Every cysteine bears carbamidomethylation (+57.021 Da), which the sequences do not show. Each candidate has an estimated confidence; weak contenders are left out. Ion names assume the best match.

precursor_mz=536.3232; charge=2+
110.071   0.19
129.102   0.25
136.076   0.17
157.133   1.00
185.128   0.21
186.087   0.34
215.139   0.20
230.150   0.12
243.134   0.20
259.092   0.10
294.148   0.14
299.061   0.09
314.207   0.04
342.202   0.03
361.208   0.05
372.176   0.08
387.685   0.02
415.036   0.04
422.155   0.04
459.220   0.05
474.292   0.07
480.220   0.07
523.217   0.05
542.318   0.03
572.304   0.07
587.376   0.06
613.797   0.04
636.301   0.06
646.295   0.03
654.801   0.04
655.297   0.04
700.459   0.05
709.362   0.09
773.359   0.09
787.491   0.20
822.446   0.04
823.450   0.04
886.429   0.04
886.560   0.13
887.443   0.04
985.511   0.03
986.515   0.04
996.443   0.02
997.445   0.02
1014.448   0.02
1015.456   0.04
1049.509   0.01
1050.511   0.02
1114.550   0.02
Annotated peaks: 361.21 = y3 | 474.29 = y4 | 587.38 = y5 | 700.46 = y6 | 787.49 = y7 | 886.56 = y8 | 186.09 = b2 | 129.10 = y1-18
Ranked matches:
- GQVSLILDVK [confident, 99%]
Molecular formula: C48H86N12O15 | Precursor mass error: -1.6 ppm | Matched intensity: 24% | Bonds covered: 6 of 9 | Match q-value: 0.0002 | Residues the ladder does not order: G1-Q2, D8-K10

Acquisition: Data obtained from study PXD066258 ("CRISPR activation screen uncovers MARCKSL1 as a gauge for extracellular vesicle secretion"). Organism(s): Homo sapiens. Digestion: trypsin. The fragmentation method was HCD.